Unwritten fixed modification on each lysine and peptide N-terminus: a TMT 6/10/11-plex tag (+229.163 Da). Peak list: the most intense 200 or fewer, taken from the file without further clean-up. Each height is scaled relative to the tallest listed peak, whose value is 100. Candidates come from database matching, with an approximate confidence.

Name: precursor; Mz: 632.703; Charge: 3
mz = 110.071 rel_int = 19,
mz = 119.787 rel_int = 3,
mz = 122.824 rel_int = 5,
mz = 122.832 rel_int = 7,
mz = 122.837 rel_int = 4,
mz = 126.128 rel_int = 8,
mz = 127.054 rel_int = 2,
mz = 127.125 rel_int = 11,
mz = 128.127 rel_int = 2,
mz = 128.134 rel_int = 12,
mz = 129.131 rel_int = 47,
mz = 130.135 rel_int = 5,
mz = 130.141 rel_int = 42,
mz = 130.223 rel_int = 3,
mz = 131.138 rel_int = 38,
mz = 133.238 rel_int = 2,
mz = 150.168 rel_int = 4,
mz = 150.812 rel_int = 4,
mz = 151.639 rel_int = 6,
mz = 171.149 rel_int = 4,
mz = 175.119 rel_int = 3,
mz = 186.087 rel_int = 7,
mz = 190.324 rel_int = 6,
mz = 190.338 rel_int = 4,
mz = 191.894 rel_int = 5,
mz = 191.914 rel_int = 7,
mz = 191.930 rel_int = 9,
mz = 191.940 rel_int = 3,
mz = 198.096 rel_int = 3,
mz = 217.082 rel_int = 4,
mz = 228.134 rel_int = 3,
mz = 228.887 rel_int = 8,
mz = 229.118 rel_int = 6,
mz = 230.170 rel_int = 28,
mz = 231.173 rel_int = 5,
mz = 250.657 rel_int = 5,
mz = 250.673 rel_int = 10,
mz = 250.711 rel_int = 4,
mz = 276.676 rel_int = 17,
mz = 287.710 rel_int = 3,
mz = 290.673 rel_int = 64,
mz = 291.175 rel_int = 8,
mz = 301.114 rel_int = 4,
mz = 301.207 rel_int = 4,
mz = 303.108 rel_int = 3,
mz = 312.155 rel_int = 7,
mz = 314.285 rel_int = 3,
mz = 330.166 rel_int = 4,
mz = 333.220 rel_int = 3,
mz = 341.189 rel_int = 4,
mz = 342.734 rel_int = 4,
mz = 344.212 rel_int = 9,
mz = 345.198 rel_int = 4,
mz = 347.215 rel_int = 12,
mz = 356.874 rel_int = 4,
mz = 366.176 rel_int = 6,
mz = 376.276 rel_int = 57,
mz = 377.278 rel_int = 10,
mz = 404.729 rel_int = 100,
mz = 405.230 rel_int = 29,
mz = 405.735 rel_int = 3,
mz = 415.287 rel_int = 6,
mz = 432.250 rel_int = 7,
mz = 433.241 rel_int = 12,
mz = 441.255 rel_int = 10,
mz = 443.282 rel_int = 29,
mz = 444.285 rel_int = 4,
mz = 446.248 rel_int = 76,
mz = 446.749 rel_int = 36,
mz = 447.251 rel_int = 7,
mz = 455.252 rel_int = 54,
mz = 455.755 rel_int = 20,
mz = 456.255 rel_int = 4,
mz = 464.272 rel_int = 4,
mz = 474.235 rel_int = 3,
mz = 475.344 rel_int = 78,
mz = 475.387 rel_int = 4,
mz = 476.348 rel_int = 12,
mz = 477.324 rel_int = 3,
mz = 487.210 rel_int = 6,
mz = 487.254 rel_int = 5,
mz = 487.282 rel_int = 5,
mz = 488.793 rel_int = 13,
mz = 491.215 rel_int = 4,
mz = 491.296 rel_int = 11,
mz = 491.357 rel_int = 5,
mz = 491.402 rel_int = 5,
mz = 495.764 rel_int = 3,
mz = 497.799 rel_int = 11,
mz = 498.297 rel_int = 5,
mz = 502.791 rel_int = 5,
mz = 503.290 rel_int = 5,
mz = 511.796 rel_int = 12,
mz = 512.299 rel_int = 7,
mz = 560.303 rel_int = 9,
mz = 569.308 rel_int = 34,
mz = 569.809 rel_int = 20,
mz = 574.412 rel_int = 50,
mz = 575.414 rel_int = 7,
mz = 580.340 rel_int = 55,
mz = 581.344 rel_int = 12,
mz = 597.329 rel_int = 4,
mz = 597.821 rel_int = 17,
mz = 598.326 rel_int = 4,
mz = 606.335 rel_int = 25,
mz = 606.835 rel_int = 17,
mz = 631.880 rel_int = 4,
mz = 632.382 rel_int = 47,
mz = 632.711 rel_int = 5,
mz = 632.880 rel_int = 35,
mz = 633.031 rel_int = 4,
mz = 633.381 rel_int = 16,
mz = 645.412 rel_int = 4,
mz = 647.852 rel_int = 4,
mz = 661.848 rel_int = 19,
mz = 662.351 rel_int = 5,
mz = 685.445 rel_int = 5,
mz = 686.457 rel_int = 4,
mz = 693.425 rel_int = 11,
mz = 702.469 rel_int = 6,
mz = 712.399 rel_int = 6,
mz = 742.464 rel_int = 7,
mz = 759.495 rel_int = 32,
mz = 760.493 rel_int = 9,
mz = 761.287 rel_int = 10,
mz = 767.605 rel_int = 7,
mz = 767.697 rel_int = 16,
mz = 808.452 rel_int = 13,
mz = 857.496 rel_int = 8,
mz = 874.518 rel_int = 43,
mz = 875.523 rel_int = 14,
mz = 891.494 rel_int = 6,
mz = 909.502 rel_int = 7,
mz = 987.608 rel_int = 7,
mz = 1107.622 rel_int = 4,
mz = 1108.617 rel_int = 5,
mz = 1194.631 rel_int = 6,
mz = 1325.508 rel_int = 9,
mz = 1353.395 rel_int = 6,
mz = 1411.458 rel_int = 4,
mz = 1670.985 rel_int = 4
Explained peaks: 404.73 [b5 2+], 475.34 [y2], 446.25 [b6-H2O 2+], 290.67 [b3 2+], 376.28 [y1], 580.34 [b3], 455.25 [b6 2+], 574.41 [y3], 129.13 [tag reporter], 874.52 [y6], 130.14 [tag reporter], 131.14 [tag reporter], 446.75 [b6-H2O 2+ isotope], 569.31 [b8 2+], 759.50 [y5], 443.28 [b2], 405.23 [b5 2+ isotope], 230.17 [whole tag], 569.81 [b8 2+ isotope], 455.76 [b6 2+ isotope], 661.85 [b10 2+], 110.07 [Imm-H], 597.82 [b9 2+], 875.52 [y6 isotope], 808.45 [b5], 476.35 [y2 isotope], 128.13 [tag reporter], 581.34 [b3 isotope], 511.80 [b7 2+], 347.22 [b4 2+], 127.13 [tag reporter], 693.43 [b4], 377.28 [y1 isotope], 344.21 [b1], 760.49 [y5 isotope], 560.30 [b8-H2O 2+], 291.18 [b3 2+ isotope], 857.50 [y6-NH3], 126.13 [tag reporter], 742.46 [y5-NH3], 575.41 [y3 isotope], 312.16 [IDT-H2O internal], 512.30 [b7 2+ isotope], 987.61 [y7], 909.50 [b6], 447.25 [b6-H2O 2+ 2nd isotope], 186.09 [GQ internal], 415.29 [a2], 702.47 [y4], 229.12 [ID internal], 366.18 [HID internal], 891.49 [b6-H2O], 1194.63 [b9], 662.35 [b10 2+ isotope], 503.29 [b7-H2O 2+ isotope], 685.45 [y4-NH3], 231.17 [whole tag isotope], 502.79 [b7-H2O 2+], 130.14 [tag reporter], 598.33 [b9 2+ isotope], 330.17 [IDT internal], 217.08 [DT internal], 301.11 [N[+0.9840]GQ internal], 444.29 [b2 isotope], 456.26 [b6 2+ 2nd isotope], 405.74 [b5 2+ 2nd isotope], 287.71 [y3 2+], 228.13 [QV internal], 128.13 [tag reporter]
Possible sequences:
#1 NVHIDTIN[+0.9840]GQVVK [0.99]
Modified residues: deamidation on N8
Calculated monoisotopic mass: 1895.0882 Da
Bond coverage: 12 of 12
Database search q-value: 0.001
Order taken from the database: none

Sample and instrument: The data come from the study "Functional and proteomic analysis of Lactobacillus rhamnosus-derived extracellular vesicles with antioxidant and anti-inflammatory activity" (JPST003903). The specimen is from Lacticaseibacillus rhamnosus. Conditions of this sample: strain: BS-Pro-8 (KCTC 15876BP); material: bacterial vesicles (extracellular vesicles and cell-derived vesicles, pooled); method: TMT 6-plex, nano-LC C18, Orbitrap Exploris 480; tmt channels: extracellular vesicles and cell-derived vesicles. The protein sample was treated with trypsin for digestion. These are HCD spectra.